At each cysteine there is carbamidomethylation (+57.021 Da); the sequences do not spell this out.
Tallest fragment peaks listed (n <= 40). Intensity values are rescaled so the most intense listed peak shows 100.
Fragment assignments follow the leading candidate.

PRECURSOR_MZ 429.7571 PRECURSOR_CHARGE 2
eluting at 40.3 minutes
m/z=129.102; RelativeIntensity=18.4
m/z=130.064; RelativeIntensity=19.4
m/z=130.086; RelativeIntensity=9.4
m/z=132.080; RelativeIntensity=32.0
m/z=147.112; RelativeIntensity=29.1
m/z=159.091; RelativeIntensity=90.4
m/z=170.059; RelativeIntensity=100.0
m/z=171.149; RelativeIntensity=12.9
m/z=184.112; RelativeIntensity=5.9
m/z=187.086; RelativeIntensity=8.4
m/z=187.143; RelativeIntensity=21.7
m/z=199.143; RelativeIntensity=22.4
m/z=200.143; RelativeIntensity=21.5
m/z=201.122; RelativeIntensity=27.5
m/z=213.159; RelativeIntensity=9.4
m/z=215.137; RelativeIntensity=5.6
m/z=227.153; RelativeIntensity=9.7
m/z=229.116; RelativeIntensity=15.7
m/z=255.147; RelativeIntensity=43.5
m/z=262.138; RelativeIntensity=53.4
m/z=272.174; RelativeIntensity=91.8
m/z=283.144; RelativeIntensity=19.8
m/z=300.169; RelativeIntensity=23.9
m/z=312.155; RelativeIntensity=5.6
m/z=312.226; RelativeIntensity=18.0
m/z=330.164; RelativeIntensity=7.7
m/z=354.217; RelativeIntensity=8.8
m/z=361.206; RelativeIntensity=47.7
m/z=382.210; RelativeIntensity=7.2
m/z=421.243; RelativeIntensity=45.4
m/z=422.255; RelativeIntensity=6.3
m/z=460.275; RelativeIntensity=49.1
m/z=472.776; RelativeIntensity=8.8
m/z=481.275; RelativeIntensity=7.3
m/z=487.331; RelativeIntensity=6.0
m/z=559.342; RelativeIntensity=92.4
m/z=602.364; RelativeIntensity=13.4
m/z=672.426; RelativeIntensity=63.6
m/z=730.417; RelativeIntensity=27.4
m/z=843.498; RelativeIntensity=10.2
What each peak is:
- y1-H2O, 129.102
- y1-NH3, 130.086
- y1, 147.112
- imm. W, 159.091
- internal-VV-CO, 171.149
- internal-VV, 199.143
- internal-LV, 213.159
- y2, 262.138
- a2, 272.174
- b2, 300.169
- internal-LVV, 312.226
- y3, 361.206
- precursor-NH3 2+, 421.243
- y4, 460.275
- y5, 559.342
- y6, 672.426
Top candidate: WLVVVDK
Conf.: firm, 99%
Mass error: -1.7 ppm
Share of listed intensity explained: 61%
Cleavages seen: 6 of 6
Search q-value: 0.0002
Species: Caenorhabditis elegans
Precursor neutral mass: 857.500 Da
Order not fixed by the main ion series: none

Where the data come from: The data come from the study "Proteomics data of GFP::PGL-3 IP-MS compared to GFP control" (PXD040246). The specimen is from Caenorhabditis elegans. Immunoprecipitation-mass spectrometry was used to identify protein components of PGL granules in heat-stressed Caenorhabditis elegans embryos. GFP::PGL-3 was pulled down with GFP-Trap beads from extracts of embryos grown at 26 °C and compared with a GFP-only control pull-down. Experimental condition: material: embryos; treatment: heat stress (26 °C); extract: GFP-Trap immunoprecipitation. The enzyme used for digestion was trypsin. Fragmentation was carried out by HCD, with Orbitrap Exploris 480 as the instrument.